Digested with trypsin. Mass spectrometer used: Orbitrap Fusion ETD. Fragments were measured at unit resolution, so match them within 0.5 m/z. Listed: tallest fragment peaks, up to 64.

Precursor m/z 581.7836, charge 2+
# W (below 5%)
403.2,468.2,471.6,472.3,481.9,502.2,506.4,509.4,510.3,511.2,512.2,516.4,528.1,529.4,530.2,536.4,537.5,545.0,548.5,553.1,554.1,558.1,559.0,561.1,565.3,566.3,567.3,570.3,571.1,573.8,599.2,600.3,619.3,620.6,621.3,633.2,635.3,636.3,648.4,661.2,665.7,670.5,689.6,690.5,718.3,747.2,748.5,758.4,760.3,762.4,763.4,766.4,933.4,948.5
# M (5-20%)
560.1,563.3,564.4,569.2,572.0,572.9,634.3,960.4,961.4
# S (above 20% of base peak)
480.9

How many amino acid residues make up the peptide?
It contains 10 residues.

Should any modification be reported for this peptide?
None.

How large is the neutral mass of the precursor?
Take the m/z, subtract 1.00728, multiply what remains by 2, and you get 1161.553 Da.

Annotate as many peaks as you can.
y3 at 403.2, y6 at 762.4, y8 at 960.4, y8^2 at 480.9, b5 at 530.2, parent-H2O^2 at 572.9, y6 13C at 763.4, y8 13C at 961.4

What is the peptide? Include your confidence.
MAPTEMVIDR
Probability: 99%

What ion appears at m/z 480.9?
m/z 480.9 is due to y8^2, that is, the last 8 residues (PTEMVIDR), charge 2+.

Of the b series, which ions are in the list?
b5.